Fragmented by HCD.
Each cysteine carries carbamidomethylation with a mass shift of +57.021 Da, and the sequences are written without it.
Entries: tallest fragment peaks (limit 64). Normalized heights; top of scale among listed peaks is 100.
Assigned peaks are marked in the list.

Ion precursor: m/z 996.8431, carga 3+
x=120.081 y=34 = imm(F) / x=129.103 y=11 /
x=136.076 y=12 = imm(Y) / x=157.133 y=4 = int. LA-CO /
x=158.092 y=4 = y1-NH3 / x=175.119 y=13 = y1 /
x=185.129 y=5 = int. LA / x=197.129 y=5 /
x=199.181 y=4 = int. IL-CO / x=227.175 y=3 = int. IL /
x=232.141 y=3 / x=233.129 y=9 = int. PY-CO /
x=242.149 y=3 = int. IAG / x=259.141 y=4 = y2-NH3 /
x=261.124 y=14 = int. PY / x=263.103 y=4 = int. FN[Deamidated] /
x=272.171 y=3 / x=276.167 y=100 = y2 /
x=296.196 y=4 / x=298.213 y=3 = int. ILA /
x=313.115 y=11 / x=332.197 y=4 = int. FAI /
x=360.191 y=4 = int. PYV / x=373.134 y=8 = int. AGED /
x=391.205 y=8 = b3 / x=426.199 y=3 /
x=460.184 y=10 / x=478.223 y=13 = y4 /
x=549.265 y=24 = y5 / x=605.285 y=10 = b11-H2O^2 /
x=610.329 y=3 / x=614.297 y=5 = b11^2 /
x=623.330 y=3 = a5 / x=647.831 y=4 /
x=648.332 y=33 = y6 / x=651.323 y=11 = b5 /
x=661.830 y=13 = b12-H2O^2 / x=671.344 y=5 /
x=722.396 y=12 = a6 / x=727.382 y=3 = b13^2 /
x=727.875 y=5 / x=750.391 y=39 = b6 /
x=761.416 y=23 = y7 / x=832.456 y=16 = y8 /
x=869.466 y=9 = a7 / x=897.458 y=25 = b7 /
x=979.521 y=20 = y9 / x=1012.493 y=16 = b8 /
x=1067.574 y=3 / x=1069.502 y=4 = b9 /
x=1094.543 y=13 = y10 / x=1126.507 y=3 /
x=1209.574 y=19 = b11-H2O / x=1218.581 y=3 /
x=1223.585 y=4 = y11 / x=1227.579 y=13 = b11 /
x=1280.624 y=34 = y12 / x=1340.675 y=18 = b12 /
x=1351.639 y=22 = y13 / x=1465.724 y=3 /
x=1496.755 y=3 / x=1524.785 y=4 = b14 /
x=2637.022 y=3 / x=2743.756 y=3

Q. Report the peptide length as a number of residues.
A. It contains 28 residues.

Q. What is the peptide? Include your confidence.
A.
  RFSPYVFN[Deamidated]GGTILAIAGEDFAIVASDTR: 0.99

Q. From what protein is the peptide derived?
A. Proteasome subunit beta type-1 (PSMB1, P20618), residues 29 to 56.